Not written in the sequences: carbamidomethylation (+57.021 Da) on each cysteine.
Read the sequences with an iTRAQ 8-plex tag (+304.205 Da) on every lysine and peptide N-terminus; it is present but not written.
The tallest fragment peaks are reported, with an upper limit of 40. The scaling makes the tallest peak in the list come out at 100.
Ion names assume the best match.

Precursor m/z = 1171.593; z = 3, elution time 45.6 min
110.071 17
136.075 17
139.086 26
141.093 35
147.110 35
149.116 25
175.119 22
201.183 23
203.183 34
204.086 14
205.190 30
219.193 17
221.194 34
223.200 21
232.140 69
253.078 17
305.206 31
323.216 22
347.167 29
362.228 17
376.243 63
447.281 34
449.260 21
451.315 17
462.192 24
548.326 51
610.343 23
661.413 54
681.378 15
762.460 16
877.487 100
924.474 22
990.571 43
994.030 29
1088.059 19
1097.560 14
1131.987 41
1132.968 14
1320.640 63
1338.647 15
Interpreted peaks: y1+ +R 175.119, y2+ +G 232.140, y3+ +D 347.167, y4+ +D 462.192, y12+ 1320.640, y15++ +PHK 994.030, y17++ +GM 1088.059, b1+ +A 376.243, b2+ +A 447.281, b3+ +Y 610.343, b4+ +A 681.378, b6+ +QD 924.474, b10+ 1338.647, imm H 110.071, imm Y 136.075
Peptide candidates:
1. AAYAQDVAEDGMPHKPYILLSGDDDGR (probable)
Elemental formula: C139[13C]14H238N40[15N]2O50S
Explained intensity: 38%
Bonds covered: 12 of 26
Measured neutral mass: 3511.757 Da
Cleavage: one end was not made by the enzyme

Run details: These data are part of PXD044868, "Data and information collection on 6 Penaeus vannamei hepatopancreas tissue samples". organism=Penaeus vannamei. For digestion, trypsin was used. Instrument = Q Exactive HF.